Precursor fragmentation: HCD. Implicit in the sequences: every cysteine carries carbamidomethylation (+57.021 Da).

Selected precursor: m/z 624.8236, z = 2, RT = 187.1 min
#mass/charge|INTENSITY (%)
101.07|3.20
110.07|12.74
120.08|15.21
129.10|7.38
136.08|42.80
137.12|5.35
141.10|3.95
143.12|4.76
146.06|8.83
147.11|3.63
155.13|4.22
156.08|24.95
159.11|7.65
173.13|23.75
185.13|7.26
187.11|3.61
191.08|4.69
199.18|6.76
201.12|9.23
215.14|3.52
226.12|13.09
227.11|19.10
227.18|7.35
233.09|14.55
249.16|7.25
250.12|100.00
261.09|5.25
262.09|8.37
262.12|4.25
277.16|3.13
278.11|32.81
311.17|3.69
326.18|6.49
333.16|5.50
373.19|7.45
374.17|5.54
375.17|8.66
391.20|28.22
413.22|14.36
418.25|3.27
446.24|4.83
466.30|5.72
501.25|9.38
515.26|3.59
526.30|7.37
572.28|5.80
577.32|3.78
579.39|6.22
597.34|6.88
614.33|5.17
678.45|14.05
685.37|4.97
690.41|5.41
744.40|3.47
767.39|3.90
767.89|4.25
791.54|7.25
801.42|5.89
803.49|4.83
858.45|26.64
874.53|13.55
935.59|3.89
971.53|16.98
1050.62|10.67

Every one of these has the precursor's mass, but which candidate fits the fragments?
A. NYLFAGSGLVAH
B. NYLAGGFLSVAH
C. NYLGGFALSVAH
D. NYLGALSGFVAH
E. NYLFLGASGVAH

NYLGGFALSVAH, option C.

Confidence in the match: 99%
What each peak is: 110.07 Imm-H, 120.08 Imm-F, 136.08 Imm-Y, 156.08 y1, 159.11 int SV-CO, 173.13 int LS-CO, 185.13 int AL, 187.11 int SV, 201.12 int LS, 227.11 y2, 249.16 int YL-CO, 250.12 a2, 261.09 b2-NH3, 262.12 int GGF, 277.16 int YL, 278.11 b2, 326.18 y3, 333.16 int GGFA, 373.19 b3-H2O, 374.17 b3-NH3, 391.20 b3, 413.22 y4, 526.30 y5, 597.34 y6, 744.40 y7, 801.42 y8, 858.45 y9, 971.53 y10